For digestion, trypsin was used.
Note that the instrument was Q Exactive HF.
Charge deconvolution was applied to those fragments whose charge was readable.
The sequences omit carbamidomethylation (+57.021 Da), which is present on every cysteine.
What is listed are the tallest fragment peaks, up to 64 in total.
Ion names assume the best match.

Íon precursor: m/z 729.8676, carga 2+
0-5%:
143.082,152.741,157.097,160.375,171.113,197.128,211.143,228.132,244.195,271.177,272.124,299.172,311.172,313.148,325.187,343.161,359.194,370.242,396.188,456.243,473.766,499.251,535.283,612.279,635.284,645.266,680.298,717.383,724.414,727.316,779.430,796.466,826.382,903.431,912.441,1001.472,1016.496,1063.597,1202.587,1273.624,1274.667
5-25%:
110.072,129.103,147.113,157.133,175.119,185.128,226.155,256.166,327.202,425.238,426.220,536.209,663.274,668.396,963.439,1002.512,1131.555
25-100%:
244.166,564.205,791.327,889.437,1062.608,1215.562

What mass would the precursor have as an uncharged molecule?
The calculation (m/z − 1.00728) × 2 returns 1457.721 Da.

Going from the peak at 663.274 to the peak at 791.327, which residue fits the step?
Observed difference: 128.053. Matching residue: glutamine (Q). Residue mass: 128.059.

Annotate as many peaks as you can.
y1 +K 147.113; y2 +P 244.166; y3 +D 359.194; y6 +PLV 668.396; y7 +Q 796.466; b5 564.205; b6 +V 663.274; b7 +Q 791.327; b9 +PL 1001.472; b11 +VD 1215.562; y1-H2O 129.103; y2-H2O 226.155; y7-NH3 779.430; b6-H2O 645.266; a5 536.209; internal-PL 211.143; internal-VQ 228.132; internal-VQP 325.187; internal-PLVD 425.238; H immonium 110.072

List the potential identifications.
[Gln->pyro-Glu]-QADEHVQPLVDPK - almost certain

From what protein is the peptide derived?
Acetolactate synthase (BJF96_g8434, A0A2J8BU57), residues 69 to 81.

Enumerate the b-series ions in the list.
b5, b6, b7, b9 and b11.